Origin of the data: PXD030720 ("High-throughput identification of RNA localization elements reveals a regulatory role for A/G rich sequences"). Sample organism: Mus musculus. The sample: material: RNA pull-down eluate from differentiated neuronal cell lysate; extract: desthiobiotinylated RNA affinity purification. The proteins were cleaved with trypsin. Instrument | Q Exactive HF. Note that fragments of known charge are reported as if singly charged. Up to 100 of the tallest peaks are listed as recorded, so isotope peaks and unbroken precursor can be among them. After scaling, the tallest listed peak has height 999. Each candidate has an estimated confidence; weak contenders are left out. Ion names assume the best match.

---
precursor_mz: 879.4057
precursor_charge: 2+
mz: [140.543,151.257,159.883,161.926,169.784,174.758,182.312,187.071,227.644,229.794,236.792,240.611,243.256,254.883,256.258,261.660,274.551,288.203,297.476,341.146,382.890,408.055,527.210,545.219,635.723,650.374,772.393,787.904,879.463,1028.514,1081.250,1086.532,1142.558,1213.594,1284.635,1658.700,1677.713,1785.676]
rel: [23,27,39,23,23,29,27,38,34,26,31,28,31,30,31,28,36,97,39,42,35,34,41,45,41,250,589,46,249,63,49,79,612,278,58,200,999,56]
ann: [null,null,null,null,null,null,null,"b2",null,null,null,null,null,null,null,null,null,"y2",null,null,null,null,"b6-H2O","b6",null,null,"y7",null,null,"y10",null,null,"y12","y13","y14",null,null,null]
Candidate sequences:
* DAGETAAGGGAQPSGQDLR | strong
Modifications: none; Elemental formula: C69H112N24O30; Matched intensity: 41%; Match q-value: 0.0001; Taxon: Mus musculus; Neutral mass: 1756.797 Da